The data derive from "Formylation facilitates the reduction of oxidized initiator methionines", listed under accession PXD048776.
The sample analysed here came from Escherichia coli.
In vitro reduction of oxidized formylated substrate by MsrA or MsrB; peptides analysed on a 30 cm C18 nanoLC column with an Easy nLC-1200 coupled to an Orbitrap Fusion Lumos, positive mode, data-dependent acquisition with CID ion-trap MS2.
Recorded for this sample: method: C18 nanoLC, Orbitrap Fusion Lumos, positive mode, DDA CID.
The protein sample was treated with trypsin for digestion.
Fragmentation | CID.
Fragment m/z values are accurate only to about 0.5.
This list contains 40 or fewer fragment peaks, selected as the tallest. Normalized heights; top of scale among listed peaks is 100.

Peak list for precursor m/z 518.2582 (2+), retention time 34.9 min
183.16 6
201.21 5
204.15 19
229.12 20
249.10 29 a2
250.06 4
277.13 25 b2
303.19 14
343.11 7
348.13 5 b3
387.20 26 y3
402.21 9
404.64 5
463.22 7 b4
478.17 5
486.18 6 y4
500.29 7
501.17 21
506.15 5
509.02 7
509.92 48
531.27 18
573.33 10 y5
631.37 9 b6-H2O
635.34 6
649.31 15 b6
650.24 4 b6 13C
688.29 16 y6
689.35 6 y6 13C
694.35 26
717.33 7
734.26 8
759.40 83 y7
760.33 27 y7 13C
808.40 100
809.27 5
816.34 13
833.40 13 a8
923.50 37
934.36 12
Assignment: YLADSVPDR [0.99]
Modified residues: none; Formula: C45H70N12O16; Calculated monoisotopic mass: 1034.5033 Da; Precursor error: -1.4 ppm; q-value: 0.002; Protein match: Glutathione S-transferase GstA (gstA, P0A9D3); Location: 72-80; Organism: Escherichia coli; Residues whose order the peaks leave open: Y1-L2, P7-R9